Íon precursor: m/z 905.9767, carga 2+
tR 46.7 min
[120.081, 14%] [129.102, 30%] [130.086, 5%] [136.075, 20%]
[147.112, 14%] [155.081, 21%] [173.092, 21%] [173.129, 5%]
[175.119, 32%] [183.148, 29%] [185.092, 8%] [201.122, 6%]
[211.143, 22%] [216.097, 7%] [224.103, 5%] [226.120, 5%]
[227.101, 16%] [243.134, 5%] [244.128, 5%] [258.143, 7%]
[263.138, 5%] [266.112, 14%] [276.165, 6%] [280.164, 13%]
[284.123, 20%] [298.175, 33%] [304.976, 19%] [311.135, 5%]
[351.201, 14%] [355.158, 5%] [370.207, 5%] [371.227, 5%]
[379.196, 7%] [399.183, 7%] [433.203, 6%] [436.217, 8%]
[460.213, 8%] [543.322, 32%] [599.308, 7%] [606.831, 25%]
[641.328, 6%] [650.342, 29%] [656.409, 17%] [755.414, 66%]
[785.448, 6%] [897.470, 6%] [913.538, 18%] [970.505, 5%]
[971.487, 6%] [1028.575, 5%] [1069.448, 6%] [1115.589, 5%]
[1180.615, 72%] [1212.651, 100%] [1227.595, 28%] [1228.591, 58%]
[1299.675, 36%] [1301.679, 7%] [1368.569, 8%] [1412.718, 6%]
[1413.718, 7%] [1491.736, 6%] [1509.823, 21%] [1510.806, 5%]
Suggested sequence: ATEPLSPSDKELPLASR
P(correct): 0.99
Next best: none in contention
Calculated monoisotopic mass: 1809.9472 Da; Precursor mass error: -4.6 ppm; Matched intensity: 60%; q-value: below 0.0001; Protein match: ATP-dependent RNA helicase SUPV3L1, mitochondrial (Supv3l1, Q80YD1); Protein positions: 720-736; Species: Mus musculus
Annotation: 175.119 [y1], 543.322 [y5], 656.409 [y6], 785.448 [y7], 913.538 [y8], 1028.575 [y9], 1115.589 [y10], 1212.651 [y11], 606.831 [y11^2+], 1299.675 [y12], 650.342 [y12^2+], 1509.823 [y14], 755.414 [y14^2+], 173.092 [b2], 399.183 [b4], 599.308 [b6], 155.081 [b2-18], 284.123 [b3-18], 897.470 [p-17^2+], 173.129 [internal LS-28], 183.148 [internal PL-28], 185.092 [internal SP], 201.122 [internal LS], 211.143 [internal PL], 227.101 [internal EP], 243.134 [internal EL], 244.128 [internal DK], 258.143 [internal KE], 280.164 [internal PLS-18], 298.175 [internal PLS], 371.227 [internal KEL]

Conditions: Sample origin: Mus musculus. Conditions of this sample: material: male germ cells; fraction: fraction 1. Proteins were digested with trypsin. The peptide ions were fragmented by HCD; the mass spectrometer was Q Exactive HF.